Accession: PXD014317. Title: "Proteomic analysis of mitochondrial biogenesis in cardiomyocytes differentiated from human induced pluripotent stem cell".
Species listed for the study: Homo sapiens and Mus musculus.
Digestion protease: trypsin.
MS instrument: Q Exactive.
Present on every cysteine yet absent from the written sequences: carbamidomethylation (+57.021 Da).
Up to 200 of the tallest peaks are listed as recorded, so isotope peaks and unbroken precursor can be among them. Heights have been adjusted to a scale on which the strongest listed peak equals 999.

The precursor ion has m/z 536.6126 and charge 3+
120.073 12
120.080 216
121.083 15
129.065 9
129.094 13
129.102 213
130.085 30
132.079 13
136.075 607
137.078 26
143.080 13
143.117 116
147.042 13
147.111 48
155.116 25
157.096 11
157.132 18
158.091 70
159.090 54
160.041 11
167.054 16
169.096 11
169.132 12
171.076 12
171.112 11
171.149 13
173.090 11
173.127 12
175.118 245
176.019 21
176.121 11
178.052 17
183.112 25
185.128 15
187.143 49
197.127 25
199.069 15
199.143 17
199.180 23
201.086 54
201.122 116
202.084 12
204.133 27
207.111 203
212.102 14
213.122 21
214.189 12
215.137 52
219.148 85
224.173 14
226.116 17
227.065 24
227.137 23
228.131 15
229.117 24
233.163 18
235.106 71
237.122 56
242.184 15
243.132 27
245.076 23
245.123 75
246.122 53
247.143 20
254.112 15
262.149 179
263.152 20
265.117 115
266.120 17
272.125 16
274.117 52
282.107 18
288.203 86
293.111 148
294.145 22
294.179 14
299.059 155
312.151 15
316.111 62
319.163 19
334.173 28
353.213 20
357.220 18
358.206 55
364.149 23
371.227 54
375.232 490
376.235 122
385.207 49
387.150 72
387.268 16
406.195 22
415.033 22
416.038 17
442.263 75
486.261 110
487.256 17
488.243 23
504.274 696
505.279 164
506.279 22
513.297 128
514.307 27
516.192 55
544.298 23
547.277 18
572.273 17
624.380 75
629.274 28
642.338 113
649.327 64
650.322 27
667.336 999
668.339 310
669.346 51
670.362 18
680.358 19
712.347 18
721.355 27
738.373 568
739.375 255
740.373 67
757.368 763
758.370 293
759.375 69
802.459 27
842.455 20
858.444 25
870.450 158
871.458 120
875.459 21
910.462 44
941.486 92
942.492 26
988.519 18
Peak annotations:
175.118  y1 +R
262.149  y2 +S
375.232  y3 +I
504.274  y4 +E
738.373  y6 +SF
870.450  b8
158.091  y1-17
245.123  y2-17
357.220  y3-18
358.206  y3-17
486.261  y4-18
842.455  a8
364.149  internal SFE
120.080  immonium F
121.083  immonium F isotope
176.121  y1 isotope
263.152  y2 isotope
376.235  y3 isotope
505.279  y4 isotope
506.279  y4 2nd isotope
739.375  y6 isotope
740.373  y6 2nd isotope
871.458  b8 isotope
Likeliest peptide: LQTEPLSTSFEISR [likely]; alternatively LTQEPLSTSFEISR [unlikely]
These differ by one swap of neighbours.
Measured neutral mass: 1606.816 Da